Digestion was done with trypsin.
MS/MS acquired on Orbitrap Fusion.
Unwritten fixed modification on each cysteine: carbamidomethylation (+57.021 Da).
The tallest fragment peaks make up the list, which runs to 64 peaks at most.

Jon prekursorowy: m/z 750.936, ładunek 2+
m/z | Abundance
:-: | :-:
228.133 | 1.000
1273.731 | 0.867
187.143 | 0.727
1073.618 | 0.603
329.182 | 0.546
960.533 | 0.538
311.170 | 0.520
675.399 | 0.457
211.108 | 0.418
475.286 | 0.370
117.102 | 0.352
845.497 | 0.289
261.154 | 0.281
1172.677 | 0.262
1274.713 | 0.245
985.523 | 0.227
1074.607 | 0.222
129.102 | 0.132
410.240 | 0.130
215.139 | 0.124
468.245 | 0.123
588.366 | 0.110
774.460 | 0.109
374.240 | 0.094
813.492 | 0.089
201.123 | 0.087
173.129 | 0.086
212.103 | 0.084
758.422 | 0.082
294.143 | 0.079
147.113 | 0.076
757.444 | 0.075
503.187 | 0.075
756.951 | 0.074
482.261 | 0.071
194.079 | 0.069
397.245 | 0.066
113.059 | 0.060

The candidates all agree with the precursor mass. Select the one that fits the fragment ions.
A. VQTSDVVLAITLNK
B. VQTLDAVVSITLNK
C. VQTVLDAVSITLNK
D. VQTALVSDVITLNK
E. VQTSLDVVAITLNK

Option C: VQTVLDAVSITLNK.

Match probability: 99%
Annotated peaks: 147.113: y_1 | 261.154: y_2 | 374.240: y_3 | 475.286: y_4 | 588.366: y_5 | 675.399: y_6 | 774.460: y_7 | 845.497: y_8 | 960.533: y_9 | 1073.618: y_10 | 1172.677: y_11 | 1273.731: y_12 | 228.133: b_2 | 329.182: b_3 | 129.102: y_1-H2O | 757.444: y_7-NH3 | 211.108: b_2-NH3 | 311.170: b_3-H2O | 410.240: b_4-H2O | 173.129: internal TV-CO | 187.143: internal IT-CO | 201.123: internal TV | 215.139: internal IT